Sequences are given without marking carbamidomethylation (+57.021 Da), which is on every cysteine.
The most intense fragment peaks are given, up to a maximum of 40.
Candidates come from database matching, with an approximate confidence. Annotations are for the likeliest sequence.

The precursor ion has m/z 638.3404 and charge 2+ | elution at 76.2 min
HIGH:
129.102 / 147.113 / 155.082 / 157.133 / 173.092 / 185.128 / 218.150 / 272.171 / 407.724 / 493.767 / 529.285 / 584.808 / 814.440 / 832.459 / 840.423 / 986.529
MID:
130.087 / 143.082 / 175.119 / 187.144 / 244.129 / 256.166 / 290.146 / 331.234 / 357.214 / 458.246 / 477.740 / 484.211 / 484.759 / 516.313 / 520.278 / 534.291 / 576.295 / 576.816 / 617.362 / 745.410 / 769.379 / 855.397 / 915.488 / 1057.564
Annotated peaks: 185.13 is b2, 814.44 is y8-H2O, 157.13 is a2, 407.72 is y8-H2O++, 832.46 is y8, 129.10 is y1-H2O, 218.15 is y2, 147.11 is y1, 617.36 is y6, 256.17 is ALA internal, 516.31 is y5, 331.23 is y3, 130.09 is y1-NH3
ID: IAQMSQTNALAK [99%]
PTMs: none; Monoisotopic mass: 1274.6653 Da; Mass error: +0.8 ppm; Backbone bonds with an ion: 7 of 11; Order not fixed by the main ion series: I1-A2, Q3-M4, S5-Q6, N8-A9

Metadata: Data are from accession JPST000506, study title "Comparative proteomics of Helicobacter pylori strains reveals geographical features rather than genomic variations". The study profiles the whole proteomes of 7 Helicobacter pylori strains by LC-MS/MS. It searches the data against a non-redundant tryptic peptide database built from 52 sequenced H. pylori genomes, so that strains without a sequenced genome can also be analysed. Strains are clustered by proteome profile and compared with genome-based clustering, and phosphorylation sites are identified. The sample: organism: Helicobacter pylori. Digestion protease: trypsin.